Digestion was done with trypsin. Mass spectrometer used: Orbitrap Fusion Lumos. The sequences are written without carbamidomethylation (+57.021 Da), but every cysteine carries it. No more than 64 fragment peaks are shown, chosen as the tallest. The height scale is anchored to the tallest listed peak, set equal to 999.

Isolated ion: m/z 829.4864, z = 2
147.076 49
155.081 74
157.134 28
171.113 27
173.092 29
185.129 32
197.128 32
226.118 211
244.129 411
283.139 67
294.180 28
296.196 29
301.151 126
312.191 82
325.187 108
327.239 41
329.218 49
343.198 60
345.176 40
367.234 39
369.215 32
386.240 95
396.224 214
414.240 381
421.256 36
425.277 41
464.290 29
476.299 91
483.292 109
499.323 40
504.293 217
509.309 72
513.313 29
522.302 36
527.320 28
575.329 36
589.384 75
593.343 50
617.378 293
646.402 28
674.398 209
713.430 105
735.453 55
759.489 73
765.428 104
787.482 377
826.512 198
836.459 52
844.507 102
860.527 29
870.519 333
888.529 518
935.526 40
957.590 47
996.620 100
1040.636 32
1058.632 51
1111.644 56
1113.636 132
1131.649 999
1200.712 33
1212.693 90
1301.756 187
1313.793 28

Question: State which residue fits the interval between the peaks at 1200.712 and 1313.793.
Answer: The spacing of 113.081 matches leucine or isoleucine (L/I), whose residue mass is 113.084.

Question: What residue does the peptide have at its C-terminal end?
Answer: Glutamine, symbol Q.

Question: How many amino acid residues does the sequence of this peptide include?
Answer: It has 17 residues.

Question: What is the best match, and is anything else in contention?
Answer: ATAIGIPVVAHLGLTPQ [99%]

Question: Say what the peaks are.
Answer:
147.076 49 y1
155.081 74 b2-H2O
157.134 28 int AI-CO
171.113 27 int IG
173.092 29 b2
185.129 32 int AI
197.128 32 int PV
226.118 211 b3-H2O
244.129 411 b3
283.139 67 unknown
294.180 28 int LTP-H2O
296.196 29 int PVV
301.151 126 unknown
312.191 82 int LTP
325.187 108 unknown
327.239 41 unknown
329.218 49 unknown
343.198 60 int TAIG
345.176 40 y3
367.234 39 int GIPV
369.215 32 int GLTP
386.240 95 a5
396.224 214 b5-H2O
414.240 381 b5
421.256 36 int VAHL
425.277 41 unknown
464.290 29 unknown
476.299 91 unknown
483.292 109 unknown
499.323 40 a6
504.293 217 int PVVAH
509.309 72 b6-H2O
513.313 29 unknown
522.302 36 unknown
527.320 28 b6
575.329 36 unknown
589.384 75 unknown
593.343 50 unknown
617.378 293 int PVVAHL
646.402 28 unknown
674.398 209 unknown
713.430 105 unknown
735.453 55 unknown
759.489 73 unknown
765.428 104 y7
787.482 377 unknown
826.512 198 unknown
836.459 52 y8
844.507 102 unknown
860.527 29 unknown
870.519 333 unknown
888.529 518 unknown
935.526 40 y9
957.590 47 unknown
996.620 100 unknown
1040.636 32 unknown
1058.632 51 unknown
1111.644 56 unknown
1113.636 132 y11-H2O
1131.649 999 y11
1200.712 33 b13
1212.693 90 unknown
1301.756 187 y13
1313.793 28 b14

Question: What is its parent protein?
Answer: 3-methyl-2-oxobutanoate hydroxymethyltransferase (panB, Q931E6), residues 125 to 141.

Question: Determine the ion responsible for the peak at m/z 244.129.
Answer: At m/z 244.129: b3, corresponding to the first 3 residues (ATA), charge 1+.

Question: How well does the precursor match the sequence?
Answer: The expected m/z is 829.4854, making the error +1.2 ppm.